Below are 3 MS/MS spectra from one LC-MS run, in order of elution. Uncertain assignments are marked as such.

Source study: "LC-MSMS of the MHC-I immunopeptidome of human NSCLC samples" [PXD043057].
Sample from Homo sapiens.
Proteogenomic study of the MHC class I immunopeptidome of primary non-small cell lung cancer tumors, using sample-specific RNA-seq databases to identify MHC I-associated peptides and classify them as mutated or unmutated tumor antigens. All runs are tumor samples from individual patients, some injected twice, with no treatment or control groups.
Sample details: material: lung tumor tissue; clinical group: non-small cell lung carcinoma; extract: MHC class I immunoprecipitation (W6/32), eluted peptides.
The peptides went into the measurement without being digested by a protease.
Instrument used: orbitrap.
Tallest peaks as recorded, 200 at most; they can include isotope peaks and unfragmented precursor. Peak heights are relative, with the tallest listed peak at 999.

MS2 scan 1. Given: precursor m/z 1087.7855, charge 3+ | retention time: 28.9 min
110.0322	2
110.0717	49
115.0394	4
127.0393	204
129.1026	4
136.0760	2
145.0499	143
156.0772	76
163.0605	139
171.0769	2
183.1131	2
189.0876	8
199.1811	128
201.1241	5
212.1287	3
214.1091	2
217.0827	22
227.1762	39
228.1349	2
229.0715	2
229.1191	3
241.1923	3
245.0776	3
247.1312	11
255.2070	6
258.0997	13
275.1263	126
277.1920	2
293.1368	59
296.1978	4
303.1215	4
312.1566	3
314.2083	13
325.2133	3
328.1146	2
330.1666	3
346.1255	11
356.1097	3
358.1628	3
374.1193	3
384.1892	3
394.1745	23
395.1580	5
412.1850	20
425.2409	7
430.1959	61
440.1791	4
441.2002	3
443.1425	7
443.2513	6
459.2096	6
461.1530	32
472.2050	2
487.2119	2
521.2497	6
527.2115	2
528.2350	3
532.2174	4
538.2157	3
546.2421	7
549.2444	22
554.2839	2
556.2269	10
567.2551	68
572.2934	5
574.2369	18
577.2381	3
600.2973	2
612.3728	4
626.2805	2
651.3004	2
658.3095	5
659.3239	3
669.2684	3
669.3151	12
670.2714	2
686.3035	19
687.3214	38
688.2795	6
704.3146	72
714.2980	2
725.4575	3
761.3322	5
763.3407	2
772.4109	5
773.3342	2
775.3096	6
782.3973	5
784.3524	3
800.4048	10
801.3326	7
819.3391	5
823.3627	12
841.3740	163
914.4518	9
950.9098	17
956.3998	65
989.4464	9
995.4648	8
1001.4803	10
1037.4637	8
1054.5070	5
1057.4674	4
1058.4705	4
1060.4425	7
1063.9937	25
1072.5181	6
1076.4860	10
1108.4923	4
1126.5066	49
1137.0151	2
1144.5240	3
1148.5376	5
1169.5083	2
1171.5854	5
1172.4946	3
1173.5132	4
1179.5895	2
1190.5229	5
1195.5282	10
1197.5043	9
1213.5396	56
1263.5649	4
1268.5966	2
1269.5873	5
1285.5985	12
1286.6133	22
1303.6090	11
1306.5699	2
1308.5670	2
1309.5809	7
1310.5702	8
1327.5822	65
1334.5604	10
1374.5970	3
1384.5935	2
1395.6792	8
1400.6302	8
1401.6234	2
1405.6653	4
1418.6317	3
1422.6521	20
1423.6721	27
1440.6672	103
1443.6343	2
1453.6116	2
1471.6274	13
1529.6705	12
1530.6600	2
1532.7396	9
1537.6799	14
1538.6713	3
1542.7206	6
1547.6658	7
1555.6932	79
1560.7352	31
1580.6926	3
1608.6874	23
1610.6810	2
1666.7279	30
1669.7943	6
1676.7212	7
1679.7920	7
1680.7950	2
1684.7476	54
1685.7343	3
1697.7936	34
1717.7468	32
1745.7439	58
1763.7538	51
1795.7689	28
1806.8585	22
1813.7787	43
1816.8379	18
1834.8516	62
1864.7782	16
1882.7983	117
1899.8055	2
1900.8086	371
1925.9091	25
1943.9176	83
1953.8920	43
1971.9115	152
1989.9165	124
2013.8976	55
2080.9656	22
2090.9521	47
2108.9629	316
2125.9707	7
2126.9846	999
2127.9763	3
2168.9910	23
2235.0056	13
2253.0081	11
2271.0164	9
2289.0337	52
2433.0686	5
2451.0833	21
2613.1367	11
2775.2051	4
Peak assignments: no ion series assigned
Peptide: no confident match

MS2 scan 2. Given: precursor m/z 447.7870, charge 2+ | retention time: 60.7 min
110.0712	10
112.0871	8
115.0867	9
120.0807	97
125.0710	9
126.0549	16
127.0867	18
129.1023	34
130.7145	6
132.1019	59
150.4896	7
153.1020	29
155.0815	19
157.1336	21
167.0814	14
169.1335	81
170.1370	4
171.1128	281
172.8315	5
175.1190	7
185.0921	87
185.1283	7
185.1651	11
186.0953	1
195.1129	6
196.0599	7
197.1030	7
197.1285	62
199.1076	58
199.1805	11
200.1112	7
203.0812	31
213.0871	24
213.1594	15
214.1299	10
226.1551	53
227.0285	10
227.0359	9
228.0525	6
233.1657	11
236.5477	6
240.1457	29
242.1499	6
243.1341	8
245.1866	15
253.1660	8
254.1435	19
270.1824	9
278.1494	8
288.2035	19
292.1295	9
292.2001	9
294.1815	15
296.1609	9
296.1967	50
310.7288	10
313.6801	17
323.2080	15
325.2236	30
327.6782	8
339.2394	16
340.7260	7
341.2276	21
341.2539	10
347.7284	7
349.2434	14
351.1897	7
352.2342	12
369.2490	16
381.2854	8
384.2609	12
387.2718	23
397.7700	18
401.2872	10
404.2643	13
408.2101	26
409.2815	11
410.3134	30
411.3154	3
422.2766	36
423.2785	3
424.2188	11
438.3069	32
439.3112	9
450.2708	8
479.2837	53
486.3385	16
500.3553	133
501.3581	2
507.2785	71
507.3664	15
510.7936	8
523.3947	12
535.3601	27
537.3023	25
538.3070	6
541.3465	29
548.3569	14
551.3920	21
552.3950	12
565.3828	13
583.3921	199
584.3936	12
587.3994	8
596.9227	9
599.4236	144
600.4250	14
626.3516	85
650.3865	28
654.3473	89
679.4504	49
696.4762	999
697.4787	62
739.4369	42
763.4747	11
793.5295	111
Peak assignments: 132.1019 y1 | 245.1866 y2 | 486.3385 y4 | 599.4236 y5 | 696.4762 y6 | 793.5295 y7 | 199.1076 b2 | 296.1609 b3 | 537.3023 b5 | 650.3865 b6 | 763.4747 b7 | 679.4504 y6-NH3 | 278.1494 b3-H2O | 171.1128 a2 | 195.1129 int(PP) | 242.1499 int(LQ) | 200.1112 b2 isotope | 538.3070 b5 isotope | 600.4250 y5 isotope | 697.4787 y6 isotope
Peptide: TPPLQLLL
Reliability: moderate, 65%
Competing matches: PTLGAPLLL - very weak, 20%

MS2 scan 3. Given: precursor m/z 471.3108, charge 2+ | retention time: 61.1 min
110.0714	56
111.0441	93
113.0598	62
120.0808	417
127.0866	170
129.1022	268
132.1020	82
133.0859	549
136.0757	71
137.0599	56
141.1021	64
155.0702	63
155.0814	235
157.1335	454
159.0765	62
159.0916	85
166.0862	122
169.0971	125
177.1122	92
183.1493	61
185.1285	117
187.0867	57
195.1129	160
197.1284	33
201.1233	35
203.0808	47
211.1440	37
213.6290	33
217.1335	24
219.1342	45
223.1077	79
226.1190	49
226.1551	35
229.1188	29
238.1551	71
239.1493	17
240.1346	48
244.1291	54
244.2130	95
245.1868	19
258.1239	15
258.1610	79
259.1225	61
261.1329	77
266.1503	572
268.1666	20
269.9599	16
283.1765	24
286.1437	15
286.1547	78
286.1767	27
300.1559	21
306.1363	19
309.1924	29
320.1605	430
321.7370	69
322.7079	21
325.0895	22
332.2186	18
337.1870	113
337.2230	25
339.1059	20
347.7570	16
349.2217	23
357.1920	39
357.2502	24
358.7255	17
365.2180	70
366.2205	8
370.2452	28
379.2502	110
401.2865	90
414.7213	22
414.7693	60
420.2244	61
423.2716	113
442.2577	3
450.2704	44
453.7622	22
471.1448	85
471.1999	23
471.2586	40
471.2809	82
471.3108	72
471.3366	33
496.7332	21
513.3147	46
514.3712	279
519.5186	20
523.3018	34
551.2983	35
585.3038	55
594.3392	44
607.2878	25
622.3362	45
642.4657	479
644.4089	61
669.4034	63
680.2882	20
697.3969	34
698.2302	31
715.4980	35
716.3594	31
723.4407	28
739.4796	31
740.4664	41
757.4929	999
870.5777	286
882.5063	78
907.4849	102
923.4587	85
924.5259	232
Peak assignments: 132.1020 y1 | 245.1868 y2 | 401.2865 y3 | 514.3712 y4 | 642.4657 y5 | 321.7370 y5(2+) | 757.4929 y6 | 379.2502 y6(2+) | 870.5777 y7 | 185.1285 b2 | 300.1559 b3 | 349.2217 b6(2+) | 739.4796 y6-H2O | 740.4664 y6-NH3 | 370.2452 y6-H2O(2+) | 157.1335 a2 | 471.3108 prec(2+) | 513.3147 int(DKIR)
Peptide: ALDKIRLI
Reliability: very strong, 98%
Competing matches: none
Chemical formula: C43H80N12O11